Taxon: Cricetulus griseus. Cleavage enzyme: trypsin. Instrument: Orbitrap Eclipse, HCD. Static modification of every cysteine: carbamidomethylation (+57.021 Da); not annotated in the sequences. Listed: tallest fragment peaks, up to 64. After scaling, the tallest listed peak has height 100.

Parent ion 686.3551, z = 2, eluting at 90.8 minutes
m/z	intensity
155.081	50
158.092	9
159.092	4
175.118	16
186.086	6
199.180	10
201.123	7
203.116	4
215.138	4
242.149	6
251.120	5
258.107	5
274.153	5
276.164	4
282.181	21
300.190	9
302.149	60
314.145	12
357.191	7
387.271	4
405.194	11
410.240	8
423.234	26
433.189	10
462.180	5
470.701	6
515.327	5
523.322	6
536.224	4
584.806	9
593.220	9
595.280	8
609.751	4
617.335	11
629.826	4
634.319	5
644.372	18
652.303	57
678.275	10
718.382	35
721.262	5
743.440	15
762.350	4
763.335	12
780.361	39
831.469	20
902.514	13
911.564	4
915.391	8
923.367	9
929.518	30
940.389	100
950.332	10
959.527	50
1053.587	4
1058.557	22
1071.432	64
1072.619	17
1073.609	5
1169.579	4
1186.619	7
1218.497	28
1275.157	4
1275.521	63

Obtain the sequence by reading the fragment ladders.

The precursor sits at m/z 686.3551 with charge 2+, so the neutral mass is 1370.696 Da.

We read the y series from the C-terminus, starting from water plus a proton (19.018):
y1 175.118: +156.100 = R
y3 387.271: +212.153 = perhaps L/I + V (order unknown)
y4 515.327: +128.056 = Q
y5 644.372: +129.045 = E
y6 743.440: +99.068 = V
y7 929.518: +186.078 = W
y8 1058.557: +129.039 = E
y9 1186.619: +128.062 = Q
From the last y ion to the intact peptide (MH+): 185.08 = perhaps A + N, or G + Q (order unknown)

Reading from the N-terminal end, the b series starts at a proton (1.007):
b2 186.086: +185.079 = perhaps A + N, or G + Q (order unknown)
b3 314.145: +128.059 = Q

From these steps alone: [185.079]QEWVEQ[212.153]R.

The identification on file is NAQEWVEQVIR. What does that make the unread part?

The gap of 185.079 is NA, calculated 185.080.
The gap of 212.153 is VI, calculated 212.152.
The peptide's calculated mass is 1370.694 Da.

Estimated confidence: almost certain, 99%
Ion assignments: a2 (158.09); W immonium (159.09); y1 (175.12); b2 (186.09); b3 (314.15); y3 (387.27); y4 (515.33); y9-H2O 2+ (584.81); y5 (644.37); y6 (743.44); y7 (929.52); y8 (1058.56); y9 (1186.62)